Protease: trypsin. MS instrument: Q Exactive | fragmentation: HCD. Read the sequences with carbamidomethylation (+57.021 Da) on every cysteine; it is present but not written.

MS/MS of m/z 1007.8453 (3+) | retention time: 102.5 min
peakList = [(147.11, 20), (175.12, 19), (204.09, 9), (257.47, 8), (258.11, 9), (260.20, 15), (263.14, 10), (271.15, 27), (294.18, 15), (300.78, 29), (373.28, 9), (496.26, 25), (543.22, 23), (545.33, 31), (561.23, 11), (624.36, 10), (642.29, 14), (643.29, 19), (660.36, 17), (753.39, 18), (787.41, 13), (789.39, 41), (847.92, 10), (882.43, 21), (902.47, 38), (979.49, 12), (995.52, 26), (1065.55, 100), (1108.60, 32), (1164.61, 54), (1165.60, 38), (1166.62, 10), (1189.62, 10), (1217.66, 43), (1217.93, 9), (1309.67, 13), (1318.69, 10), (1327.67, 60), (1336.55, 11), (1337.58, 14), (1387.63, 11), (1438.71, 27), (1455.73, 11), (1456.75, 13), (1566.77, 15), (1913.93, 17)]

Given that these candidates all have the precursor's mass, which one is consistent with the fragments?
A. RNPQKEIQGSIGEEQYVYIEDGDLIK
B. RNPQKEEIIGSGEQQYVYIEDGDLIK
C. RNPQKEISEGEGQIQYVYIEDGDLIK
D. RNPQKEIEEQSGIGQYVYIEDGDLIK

Answer: B
b and y ions that find a matching peak: 17 for A, 23 for B, 17 for C and 18 for D.

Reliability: very high
Fragment assignments: 147.11 y1 | 260.20 y2 | 373.28 y3 | 545.33 y5 | 660.36 y6 | 789.39 y7 | 902.47 y8 | 1065.55 y9 | 1164.61 y10 | 1327.67 y11 | 1455.73 y12 | 1913.93 y17 | 271.15 b2 | 496.26 b4 | 624.36 b5 | 753.39 b6 | 882.43 b7 | 995.52 b8 | 1108.60 b9 | 1309.67 b12 | 1438.71 b13 | 1566.77 b14 | 847.92 b15++ | 263.14 internal YV